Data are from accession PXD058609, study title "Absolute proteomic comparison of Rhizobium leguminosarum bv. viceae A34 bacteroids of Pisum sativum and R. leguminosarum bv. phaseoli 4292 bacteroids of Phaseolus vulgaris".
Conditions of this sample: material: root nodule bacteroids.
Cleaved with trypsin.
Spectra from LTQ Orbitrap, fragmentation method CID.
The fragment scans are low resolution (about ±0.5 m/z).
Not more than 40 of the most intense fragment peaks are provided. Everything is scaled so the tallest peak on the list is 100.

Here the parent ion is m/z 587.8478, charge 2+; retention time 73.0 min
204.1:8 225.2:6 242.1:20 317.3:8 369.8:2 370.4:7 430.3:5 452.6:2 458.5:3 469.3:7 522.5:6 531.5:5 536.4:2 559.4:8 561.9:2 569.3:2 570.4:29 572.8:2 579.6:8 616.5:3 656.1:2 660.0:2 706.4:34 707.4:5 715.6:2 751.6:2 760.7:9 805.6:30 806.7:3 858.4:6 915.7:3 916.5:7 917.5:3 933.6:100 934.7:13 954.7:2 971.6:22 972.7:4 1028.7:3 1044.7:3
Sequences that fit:
- LQQVFELIGK 99%
PTMs: none
Calculated mass: 1173.6758 Da
Intensity explained: 81%
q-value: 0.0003
Source protein: Ferritin-like domain-containing protein (E0H31_12890, A0A8G2J323)
Observed mass: 1173.681 Da
Residues whose order the peaks leave open: none
Fragment ions: 204.1 -> y2 | 225.2 -> b2-NH3 | 242.1 -> b2 | 317.3 -> y3 | 430.3 -> y4 | 458.5 -> y8-H2O^2 | 469.3 -> b4 | 522.5 -> y9-H2O^2 | 531.5 -> y9^2 | 559.4 -> y5 | 616.5 -> b5 | 706.4 -> y6 | 707.4 -> y6 M+1 | 805.6 -> y7 | 806.7 -> y7 M+1 | 858.4 -> b7 | 915.7 -> y8-H2O | 916.5 -> y8-NH3 | 917.5 -> y8-NH3 M+1 | 933.6 -> y8 | 934.7 -> y8 M+1 | 971.6 -> b8 | 972.7 -> b8 M+1 | 1028.7 -> b9 | 1044.7 -> y9-NH3